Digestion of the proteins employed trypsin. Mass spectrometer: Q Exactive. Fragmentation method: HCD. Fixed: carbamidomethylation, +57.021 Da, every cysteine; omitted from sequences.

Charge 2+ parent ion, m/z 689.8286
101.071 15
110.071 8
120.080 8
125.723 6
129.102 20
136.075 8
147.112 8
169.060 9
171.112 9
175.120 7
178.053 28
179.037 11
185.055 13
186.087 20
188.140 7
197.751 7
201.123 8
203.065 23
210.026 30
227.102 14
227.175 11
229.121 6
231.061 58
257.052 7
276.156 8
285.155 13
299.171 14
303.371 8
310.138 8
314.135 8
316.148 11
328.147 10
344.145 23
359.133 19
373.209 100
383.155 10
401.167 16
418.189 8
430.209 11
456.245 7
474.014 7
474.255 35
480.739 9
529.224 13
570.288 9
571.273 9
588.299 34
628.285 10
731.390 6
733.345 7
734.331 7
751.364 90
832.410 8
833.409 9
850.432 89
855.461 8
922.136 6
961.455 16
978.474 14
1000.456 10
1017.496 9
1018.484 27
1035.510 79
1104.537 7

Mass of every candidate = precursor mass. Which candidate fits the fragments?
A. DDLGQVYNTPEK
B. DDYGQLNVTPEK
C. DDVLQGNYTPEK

Choice A, DDLGQVYNTPEK. Matching b and y ions: 13 for A, 5 for B and 8 for C.

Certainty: 99%
Assigned peaks:
m/z 373.209: y3
m/z 751.364: y6
m/z 850.432: y7
m/z 1035.510: y9
m/z 231.061: b2
m/z 474.255: y4
m/z 588.299: y5
m/z 1018.484: y9-NH3
m/z 344.145: b3
m/z 203.065: a2
m/z 186.087: int GQ
m/z 129.102: y1-H2O
m/z 401.167: b4
m/z 961.455: y8-NH3
m/z 101.071: Imm-Q
m/z 227.102: int PE
m/z 299.171: int LGQ
m/z 529.224: b5
m/z 285.155: int GQV
m/z 316.148: a3
m/z 628.285: b6
m/z 383.155: b4-H2O
m/z 480.739: y8-H2O(2+)
m/z 171.112: int LG
m/z 571.273: y5-NH3
m/z 570.288: y5-H2O
m/z 1017.496: y9-H2O
m/z 833.409: y7-NH3
m/z 276.156: y2
m/z 136.075: Imm-Y
m/z 201.123: int DL-CO
m/z 147.112: y1
m/z 832.410: y7-H2O
m/z 733.345: y6-H2O
m/z 456.245: y4-H2O
m/z 734.331: y6-NH3
m/z 229.121: int DL